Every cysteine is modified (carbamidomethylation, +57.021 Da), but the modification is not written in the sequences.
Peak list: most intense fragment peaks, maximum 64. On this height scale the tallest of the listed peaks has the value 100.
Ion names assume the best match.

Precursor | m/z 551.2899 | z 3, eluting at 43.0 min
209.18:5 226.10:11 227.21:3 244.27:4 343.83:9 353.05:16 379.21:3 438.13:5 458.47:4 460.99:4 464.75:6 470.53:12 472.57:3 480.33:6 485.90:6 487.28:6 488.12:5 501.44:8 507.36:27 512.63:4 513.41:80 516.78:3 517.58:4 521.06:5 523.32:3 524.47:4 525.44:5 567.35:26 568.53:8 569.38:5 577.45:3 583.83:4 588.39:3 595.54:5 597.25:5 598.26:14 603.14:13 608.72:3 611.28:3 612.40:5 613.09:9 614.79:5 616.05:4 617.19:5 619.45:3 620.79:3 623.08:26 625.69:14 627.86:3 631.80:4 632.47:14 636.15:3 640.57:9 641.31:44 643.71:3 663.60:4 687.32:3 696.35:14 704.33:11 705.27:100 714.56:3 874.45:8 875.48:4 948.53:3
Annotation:
| m/z | ion |
|---|---|
| 379.21 | y3 +GFR |
| 480.33 | y4 +T |
| 567.35 | y5 +S |
| 704.33 | y6 +H |
| 353.05 | y6²⁺ |
| 874.45 | y8 +GI |
| 612.40 | y11²⁺ +SYV |
| 641.31 | y12²⁺ +G |
| 705.27 | y13²⁺ +K |
| 470.53 | y13³⁺ |
| 513.41 | y14³⁺ +K |
| 244.27 | b2 +DK |
| 948.53 | b9 |
| 226.10 | b2-H2O |
| 696.35 | y13-NH3²⁺ or y13-H2O²⁺ |
| 568.53 | y5 M+1 |
| 875.48 | y8 M+1 |
Proposed sequence: DKKGSYVGIHSTGFR
Confidence: 99%
Molecular formula: C73H114N22O22 | Precursor error: +0.0 ppm | Matched intensity: 55% | Bonds covered: 9 of 14 | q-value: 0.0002 | Protein match: ATP-dependent RNA helicase uap56 (uap56, O13792) | Position in protein: 40-54 | Species: Schizosaccharomyces pombe | Neutral mass: 1650.848 Da

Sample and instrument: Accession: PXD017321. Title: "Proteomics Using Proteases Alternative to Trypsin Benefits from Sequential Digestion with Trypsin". Material from Schizosaccharomyces pombe OY26 was analysed. Sample conditions: strain: oy26; material: whole cell lysate; extract: in-gel digest with AspN. Cleavage enzyme: Asp-N. Acquired on LTQ Orbitrap Elite with CID. Fragment tolerance: 0.5 m/z.